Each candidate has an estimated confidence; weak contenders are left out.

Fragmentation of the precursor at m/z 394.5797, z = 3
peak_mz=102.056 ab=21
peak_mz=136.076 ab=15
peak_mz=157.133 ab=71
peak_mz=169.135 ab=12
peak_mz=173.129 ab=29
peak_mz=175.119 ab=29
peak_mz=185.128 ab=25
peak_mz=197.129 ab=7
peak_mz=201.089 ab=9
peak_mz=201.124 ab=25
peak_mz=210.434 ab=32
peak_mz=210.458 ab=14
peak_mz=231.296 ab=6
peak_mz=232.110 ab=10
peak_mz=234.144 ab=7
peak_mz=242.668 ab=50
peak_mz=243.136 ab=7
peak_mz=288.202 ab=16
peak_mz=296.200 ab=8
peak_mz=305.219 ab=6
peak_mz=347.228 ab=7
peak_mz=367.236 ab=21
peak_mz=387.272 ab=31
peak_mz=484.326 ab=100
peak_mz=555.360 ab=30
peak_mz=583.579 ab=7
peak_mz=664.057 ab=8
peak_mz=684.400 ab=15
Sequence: AILSLEAPVLR
Est. probability: 99%
Molecular formula: C54H96N14O15; Matched intensity: 79%; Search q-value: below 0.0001
Peak labels: y4 (484.326), a2 (157.133), y4^2 (242.668), y3 (387.272), y5 (555.360), y1 (175.119), int(LS-CO) (173.129), int(LS) (201.124), b2 (185.128), b4-H2O (367.236), imm(E) (102.056), y2 (288.202), y6 (684.400), int(PV-CO) (169.135), int(LE) (243.136), int(PV) (197.129)

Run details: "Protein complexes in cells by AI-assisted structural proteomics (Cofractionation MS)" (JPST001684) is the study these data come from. Organism(s): Bacillus subtilis subsp. subtilis str. 168. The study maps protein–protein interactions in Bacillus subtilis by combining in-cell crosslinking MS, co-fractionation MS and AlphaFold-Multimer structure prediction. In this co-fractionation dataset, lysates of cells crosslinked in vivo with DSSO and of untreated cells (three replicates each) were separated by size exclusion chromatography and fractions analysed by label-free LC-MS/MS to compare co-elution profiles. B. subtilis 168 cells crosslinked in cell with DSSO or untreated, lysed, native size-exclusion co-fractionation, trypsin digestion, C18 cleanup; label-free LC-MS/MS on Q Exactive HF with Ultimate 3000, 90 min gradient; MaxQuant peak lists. Sample conditions: strain: 168. Enzymatic digestion was performed using trypsin.